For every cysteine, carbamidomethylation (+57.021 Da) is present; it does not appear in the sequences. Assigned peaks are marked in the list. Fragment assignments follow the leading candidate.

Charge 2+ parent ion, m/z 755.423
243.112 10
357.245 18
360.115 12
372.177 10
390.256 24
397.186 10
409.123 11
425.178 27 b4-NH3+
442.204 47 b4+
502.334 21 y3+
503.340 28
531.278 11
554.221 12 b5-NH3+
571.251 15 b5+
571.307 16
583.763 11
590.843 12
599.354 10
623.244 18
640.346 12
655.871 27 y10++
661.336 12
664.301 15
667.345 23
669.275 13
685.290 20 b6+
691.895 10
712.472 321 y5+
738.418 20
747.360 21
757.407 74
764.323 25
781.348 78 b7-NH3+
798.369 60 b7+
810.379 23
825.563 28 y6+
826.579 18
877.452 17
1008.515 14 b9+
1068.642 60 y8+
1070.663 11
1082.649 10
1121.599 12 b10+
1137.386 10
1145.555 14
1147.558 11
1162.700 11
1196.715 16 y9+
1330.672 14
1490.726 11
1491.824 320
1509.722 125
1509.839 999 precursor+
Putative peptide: QANQENLPILK(+86.04)R (confidence 90%)
Molecular formula: C65H112N20O21
Monoisotopic mass: 1508.8311 Da
Explained intensity: 63%
Taxon: Mus musculus

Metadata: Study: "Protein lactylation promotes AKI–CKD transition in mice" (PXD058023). Sample species: Mus musculus. The sample: material: kidney. The digesting enzyme was trypsin. Tandem mass spectra were obtained on timsTOF Pro. Fragments with a clear isotope pattern were recalculated as singly charged ions.